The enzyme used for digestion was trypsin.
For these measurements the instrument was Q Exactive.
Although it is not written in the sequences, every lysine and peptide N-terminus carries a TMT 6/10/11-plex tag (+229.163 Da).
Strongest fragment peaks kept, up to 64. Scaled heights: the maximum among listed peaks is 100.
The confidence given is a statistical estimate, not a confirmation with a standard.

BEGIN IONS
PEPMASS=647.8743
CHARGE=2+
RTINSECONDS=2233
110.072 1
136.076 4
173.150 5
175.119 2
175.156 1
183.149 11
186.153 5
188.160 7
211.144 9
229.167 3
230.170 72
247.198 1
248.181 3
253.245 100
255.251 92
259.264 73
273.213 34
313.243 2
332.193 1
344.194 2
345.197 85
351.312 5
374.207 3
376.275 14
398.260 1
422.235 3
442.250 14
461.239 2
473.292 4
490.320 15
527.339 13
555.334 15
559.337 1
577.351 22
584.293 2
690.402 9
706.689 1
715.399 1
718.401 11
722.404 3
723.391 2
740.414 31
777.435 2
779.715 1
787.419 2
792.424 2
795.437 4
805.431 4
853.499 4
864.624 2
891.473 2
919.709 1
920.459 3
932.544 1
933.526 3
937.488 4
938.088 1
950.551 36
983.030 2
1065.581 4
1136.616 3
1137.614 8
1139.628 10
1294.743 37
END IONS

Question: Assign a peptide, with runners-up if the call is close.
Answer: DPIYSNK (99%)

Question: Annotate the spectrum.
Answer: 136.08 (imm(Y)), 230.17 (intact tag), 345.20 (b1), 374.21 (int. PIY), 376.28 (y1), 442.25 (b2), 461.24 (int. PIYS), 473.29 (y2-NH3), 490.32 (y2), 527.34 (a3), 555.33 (b3), 559.34 (y3-H2O), 577.35 (y3), 690.40 (a4), 718.40 (b4), 722.40 (y4-H2O), 723.39 (y4-NH3), 740.41 (y4), 777.44 (a5), 787.42 (b5-H2O), 805.43 (b5), 853.50 (y5), 932.54 (y6-H2O), 933.53 (y6-NH3), 950.55 (y6), 1294.74 (prec)